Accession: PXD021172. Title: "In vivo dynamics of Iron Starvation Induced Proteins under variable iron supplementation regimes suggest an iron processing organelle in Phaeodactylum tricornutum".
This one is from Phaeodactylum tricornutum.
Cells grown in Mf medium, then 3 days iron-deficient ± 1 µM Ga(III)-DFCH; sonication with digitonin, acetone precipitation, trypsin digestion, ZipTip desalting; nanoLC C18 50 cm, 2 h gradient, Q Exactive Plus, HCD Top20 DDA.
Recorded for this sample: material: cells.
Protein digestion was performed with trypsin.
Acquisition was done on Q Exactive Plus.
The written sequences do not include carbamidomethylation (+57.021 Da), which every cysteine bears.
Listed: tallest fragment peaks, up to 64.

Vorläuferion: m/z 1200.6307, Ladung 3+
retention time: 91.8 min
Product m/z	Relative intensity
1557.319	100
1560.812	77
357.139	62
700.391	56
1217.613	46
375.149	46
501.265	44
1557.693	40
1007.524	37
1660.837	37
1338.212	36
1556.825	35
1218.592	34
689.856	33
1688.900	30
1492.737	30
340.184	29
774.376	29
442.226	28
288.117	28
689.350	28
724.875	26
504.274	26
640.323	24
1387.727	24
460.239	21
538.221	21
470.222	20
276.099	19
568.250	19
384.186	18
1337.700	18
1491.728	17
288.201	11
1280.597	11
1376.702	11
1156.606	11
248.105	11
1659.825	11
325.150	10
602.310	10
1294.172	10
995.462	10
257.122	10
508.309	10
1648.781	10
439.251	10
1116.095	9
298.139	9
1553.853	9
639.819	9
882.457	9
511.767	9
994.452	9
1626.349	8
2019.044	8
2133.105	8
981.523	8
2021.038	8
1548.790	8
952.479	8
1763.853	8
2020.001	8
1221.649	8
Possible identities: {"TADSIPELVSGADLVICAVKPQNLTPAFFQELR": "fairly confident"}
Modifications: only the fixed ones | Molecular formula: C161H259N41O50S | Monoisotopic mass: 3598.8705 Da | Precursor error: -0.1 ppm | Matched intensity: 42% | Bond coverage: 12 of 32 | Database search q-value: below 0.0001 | Protein: Pyrroline-5-carboxylate reductase catalytic N-terminal domain-containing protein (PTTT1_LOCUS34427, A0A8J9X5J1) | Taxon: Phaeodactylum tricornutum
Fragment assignments: [(288.117, "b(3)"), (288.201, "y(2)"), (340.184, "IPE internal"), (357.139, "b(4)-H2O"), (375.149, "b(4)"), (439.251, "PELV internal"), (470.222, "b(5)-H2O"), (504.274, "y(8)^2+"), (1007.524, "y(8)"), (1116.095, "y(19)^2+"), (1221.649, "y(10)"), (1294.172, "y(23)^2+"), (1337.700, "y(24)^2+"), (1338.212, "y(24)^2+ M+1"), (1556.825, "y(28)^2+"), (1557.319, "y(28)^2+ M+1"), (1560.812, "y(13)"), (1688.900, "y(14)"), (2019.044, "y(17)")]